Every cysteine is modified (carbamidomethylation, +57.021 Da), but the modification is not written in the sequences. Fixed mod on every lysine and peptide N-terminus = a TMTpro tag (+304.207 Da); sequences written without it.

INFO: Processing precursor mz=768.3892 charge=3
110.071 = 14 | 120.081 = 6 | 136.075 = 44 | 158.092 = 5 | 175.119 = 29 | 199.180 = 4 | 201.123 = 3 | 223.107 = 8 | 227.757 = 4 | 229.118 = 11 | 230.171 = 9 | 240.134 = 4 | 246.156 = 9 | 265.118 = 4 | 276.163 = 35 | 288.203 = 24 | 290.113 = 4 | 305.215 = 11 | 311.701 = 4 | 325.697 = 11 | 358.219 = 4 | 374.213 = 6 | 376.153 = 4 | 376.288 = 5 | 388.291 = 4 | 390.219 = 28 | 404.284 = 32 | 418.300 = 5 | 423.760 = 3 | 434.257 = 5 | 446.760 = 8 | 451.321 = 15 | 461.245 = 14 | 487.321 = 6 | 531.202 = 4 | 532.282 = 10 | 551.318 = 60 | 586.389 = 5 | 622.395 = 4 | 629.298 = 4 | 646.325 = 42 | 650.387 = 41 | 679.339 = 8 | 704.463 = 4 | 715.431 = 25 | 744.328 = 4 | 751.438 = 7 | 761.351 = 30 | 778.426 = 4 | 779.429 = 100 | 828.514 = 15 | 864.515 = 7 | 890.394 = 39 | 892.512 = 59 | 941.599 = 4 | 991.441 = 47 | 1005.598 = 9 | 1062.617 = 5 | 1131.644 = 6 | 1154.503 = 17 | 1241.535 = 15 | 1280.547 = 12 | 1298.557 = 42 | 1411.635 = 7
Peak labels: y_1 +R at 175.119, y_2 +A at 246.156, y_3 +Q at 374.213, y_4 +S at 461.245, y_5 +A at 532.282, y_6 +N at 646.325, y_7 +D at 761.351, y_8 +E at 890.394, y_9 +T at 991.441, y_10 +Y at 1154.503, y_11 +S at 1241.535, y_12 +G at 1298.557, y_13 +L at 1411.635, b_1 +V at 404.284, b_2 +M(ox) at 551.318, b_3 +V at 650.387, b_4 +E at 779.429, b_5 +L at 892.512, b_6 +L at 1005.598, b_7 +G at 1062.617, y_1-NH3 at 158.092, y_6-NH3 at 629.298, y_7-NH3 at 744.328, y_12-H2O at 1280.547, b_2-CH4SO at 487.321, b_3-CH4SO at 586.389, b_4-CH4SO at 715.431, b_5-CH4SO at 828.514, b_6-CH4SO at 941.599, b_8-H2O at 1131.644, a_1 at 376.288, a_3 at 622.395, a_4 at 751.438, a_5 at 864.515, int. VE-CO at 201.123, int. VE at 229.118, int. YT at 265.118, int. M(ox)VE at 376.153, imm(Y) at 136.075, cleaved tag at 305.215
Call: VM(ox)VELLGSYTEDNASQAR (confident, 99%)
Modified residues: oxidation on M2 | Molecular formula: C91[13C]7H160N24[15N]2O35S | Calculated mass: 2302.1436 Da | Precursor mass error: +1.0 ppm | Explained intensity: 78% | Bond coverage: 17 of 17 | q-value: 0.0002 | Species: Homo sapiens | Precursor neutral mass: 2302.146 Da

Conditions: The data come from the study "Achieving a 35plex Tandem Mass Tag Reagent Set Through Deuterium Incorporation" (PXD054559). Taxonomy: Homo sapiens. Sample details: material: cells. The enzyme used for digestion was trypsin. Fragmentation method: HCD.